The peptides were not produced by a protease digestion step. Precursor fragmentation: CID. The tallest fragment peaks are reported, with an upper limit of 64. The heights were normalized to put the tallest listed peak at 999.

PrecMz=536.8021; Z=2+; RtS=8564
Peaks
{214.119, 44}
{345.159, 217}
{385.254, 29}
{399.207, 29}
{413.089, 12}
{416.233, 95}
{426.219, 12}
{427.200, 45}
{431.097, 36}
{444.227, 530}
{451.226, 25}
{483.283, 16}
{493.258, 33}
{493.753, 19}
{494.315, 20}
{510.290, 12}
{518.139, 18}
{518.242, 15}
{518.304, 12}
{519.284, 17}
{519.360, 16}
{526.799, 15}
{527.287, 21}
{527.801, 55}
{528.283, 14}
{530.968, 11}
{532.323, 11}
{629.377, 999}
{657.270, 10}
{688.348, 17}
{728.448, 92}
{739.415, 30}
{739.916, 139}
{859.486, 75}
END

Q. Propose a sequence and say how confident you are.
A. VNMVPFPRL
Confidence: almost certain

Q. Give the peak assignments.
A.
b2	214.119
b3	345.159
y3	385.254
a4	416.233
b4-H2O	426.219
b4-NH3	427.200
b4	444.227
p-H2O++	527.801
p-NH3++	528.283
y4	532.323
y5	629.377
b6	688.348
y6	728.448
y7	859.486

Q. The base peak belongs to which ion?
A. m/z 629.377 represents y5, namely the last 5 residues (PFPRL), charge 1+.

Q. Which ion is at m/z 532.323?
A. m/z 532.323 is identified as y4, representing the last 4 residues (FPRL), charge 1+.

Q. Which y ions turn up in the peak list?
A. y3, y4, y5, y6 and y7.